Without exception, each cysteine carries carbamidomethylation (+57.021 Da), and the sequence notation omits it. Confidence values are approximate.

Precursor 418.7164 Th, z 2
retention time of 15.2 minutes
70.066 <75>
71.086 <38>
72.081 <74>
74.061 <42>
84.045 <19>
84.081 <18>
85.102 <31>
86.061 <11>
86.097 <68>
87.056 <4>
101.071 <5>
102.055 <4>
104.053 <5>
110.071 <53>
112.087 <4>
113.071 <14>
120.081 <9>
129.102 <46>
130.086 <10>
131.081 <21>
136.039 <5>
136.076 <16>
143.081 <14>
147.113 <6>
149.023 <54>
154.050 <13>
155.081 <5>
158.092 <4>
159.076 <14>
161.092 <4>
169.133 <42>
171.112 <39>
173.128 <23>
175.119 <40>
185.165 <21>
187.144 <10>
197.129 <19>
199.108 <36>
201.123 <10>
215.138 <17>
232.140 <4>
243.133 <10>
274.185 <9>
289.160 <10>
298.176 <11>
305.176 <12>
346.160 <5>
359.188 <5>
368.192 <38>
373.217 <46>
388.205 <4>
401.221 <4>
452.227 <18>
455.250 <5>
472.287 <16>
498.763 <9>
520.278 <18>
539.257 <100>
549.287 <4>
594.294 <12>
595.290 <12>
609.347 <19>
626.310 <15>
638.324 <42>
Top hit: TPVSYGGR
Chance of being right: 99%
Molecular formula: C36H57N11O12; Error: -0.7 ppm; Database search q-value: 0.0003; Measured neutral mass: 835.418 Da; Residues the ladder does not order: none
Peaks accounted for: {"70.07": "Imm-P", "72.08": "Imm-V", "74.06": "a1+", "112.09": "Imm-R-NH3", "136.08": "Imm-Y", "158.09": "y1-NH3+", "169.13": "PV-CO internal", "171.11": "a2+", "175.12": "y1+", "197.13": "PV internal", "199.11": "b2+", "232.14": "y2+", "289.16": "y3+", "298.18": "b3+", "359.19": "y7-H2O++", "368.19": "y7++", "452.23": "y4+", "539.26": "y5+", "638.32": "y6+"}

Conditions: Digestion: trypsin. Instrument = Q Exactive HF.